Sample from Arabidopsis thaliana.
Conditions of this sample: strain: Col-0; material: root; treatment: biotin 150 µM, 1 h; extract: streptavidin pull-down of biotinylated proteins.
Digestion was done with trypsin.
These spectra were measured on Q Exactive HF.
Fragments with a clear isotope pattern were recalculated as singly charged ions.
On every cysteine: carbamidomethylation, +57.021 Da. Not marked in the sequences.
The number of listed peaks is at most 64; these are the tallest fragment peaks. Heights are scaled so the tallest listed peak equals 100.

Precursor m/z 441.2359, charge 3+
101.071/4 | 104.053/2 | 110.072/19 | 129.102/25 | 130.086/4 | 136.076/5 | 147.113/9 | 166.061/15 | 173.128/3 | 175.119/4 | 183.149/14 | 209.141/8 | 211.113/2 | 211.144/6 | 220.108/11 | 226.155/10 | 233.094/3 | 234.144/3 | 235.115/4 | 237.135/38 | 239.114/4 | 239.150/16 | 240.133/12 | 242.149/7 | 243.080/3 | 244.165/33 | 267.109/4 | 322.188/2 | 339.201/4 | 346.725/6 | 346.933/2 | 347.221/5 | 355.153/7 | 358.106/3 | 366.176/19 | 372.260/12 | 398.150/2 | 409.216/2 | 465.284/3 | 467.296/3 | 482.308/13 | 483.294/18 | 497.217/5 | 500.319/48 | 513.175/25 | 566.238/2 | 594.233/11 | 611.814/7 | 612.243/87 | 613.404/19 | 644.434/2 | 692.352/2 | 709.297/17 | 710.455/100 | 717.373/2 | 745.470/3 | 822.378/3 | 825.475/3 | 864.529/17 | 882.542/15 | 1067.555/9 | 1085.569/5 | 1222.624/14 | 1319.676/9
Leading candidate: VHEMDPLQKPK
Chance of being right: 99%
Formula: C58H96N16O17S; Calculated monoisotopic mass: 1320.6860 Da; Precursor mass error: -0.1 ppm; Share of listed intensity explained: 80%; Cleavages seen: 10 of 10; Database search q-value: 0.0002; Measured neutral mass: 1320.686 Da
Ions assigned: 101.071 (imm(Q)), 104.053 (imm(M)), 110.072 (imm(H)), 129.102 (y1-18), 130.086 (y1-17), 147.113 (y1), 183.149 (internal PL-28), 209.141 (a2), 211.144 (internal PL), 226.155 (y2-18), 237.135 (b2), 239.114 (internal HE-28), 242.149 (y4-17^2+), 244.165 (y2), 267.109 (internal HE), 339.201 (internal PLQ), 347.221 (y6-17^2+), 355.153 (b6^2+), 366.176 (b3), 372.260 (y3), 398.150 (internal HEM), 467.296 (internal PLQK), 482.308 (y4-18), 483.294 (y4-17), 497.217 (b4), 500.319 (y4), 513.175 (internal HEMD), 594.233 (b5-18), 611.814 (y10^2+), 612.243 (b5), 613.404 (y5), 709.297 (b6), 710.455 (y6), 822.378 (b7), 825.475 (y7), 1067.555 (y9-18), 1085.569 (y9), 1222.624 (y10)